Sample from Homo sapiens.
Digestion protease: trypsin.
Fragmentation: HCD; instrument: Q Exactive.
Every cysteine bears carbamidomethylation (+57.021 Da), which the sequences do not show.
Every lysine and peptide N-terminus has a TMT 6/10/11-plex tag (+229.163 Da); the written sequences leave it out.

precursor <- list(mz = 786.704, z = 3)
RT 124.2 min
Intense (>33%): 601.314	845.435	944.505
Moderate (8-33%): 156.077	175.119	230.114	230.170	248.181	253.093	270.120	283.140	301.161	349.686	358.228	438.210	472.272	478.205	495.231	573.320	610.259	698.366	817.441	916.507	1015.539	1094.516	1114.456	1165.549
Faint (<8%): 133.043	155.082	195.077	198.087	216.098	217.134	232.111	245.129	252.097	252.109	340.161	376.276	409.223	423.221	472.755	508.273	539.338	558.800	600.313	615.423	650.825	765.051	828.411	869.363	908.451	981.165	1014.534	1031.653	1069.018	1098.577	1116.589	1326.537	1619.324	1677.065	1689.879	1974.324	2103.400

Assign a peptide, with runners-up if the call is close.
QNEPFVATQSSACVDGPANH (0.99)

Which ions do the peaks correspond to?
immonium C(cam) = 133.043, int. GP = 155.082, y_1 = 156.077, int. QS-H2O = 198.087, int. QS = 216.098, int. PF-CO = 217.134, int. TQ = 230.114, tag ion = 230.170, int. PF = 245.129, y_2-H2O = 252.109, y_2-NH3 = 253.093, y_2 = 270.120, int. PAN = 283.140, int. GPAN = 340.161, b_1 = 358.228, y_4 = 438.210, b_2 = 472.272, y_5-NH3 = 478.205, y_5 = 495.231, a_3 = 573.320, b_3 = 601.314, y_6 = 610.259, b_4 = 698.366, a_5 = 817.441, b_5-NH3 = 828.411, b_5 = 845.435, y_8 = 869.363, a_6 = 916.507, b_6 = 944.505, b_7 = 1015.539, b_8-H2O = 1098.577, y_11 = 1114.456, b_8 = 1116.589, y_13-NH3 = 1326.537

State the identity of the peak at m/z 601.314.
m/z 601.314 = b_3; the first 3 residues (QNE), charge 1+.

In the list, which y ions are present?
y1, y2, y4, y5, y6, y8 and y11.

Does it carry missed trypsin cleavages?
None were missed.